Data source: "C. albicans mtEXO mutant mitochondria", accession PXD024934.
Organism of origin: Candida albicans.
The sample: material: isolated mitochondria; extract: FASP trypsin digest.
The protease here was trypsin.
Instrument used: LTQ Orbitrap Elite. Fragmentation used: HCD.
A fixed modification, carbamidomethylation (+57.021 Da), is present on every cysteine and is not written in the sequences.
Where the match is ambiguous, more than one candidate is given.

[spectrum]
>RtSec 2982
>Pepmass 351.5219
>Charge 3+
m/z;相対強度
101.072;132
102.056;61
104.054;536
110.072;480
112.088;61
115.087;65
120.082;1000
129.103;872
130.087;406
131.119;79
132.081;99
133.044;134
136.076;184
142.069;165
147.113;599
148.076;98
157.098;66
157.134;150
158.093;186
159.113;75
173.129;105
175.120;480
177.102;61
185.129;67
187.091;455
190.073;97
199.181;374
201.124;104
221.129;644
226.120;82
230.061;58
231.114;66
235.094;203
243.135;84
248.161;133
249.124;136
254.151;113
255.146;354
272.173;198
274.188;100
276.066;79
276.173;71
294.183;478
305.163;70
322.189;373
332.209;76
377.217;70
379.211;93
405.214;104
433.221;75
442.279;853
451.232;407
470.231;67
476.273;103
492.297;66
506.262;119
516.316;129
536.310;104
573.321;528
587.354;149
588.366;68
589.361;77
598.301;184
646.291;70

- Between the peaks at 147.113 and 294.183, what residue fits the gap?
  The peaks are 147.070 apart, matching phenylalanine (F) with residue mass 147.068.

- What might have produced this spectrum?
  LCDKLEFK
Posterior probability: 0.99
Alternatives: none

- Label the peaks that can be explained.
  102.056 → E immonium
120.082 → F immonium
129.103 → y1-H2O
130.087 → y1-NH3
133.044 → C(cam) immonium
147.113 → y1
276.173 → y2-H2O
294.183 → y2
405.214 → y3-H2O
470.231 → y7^2+
536.310 → y4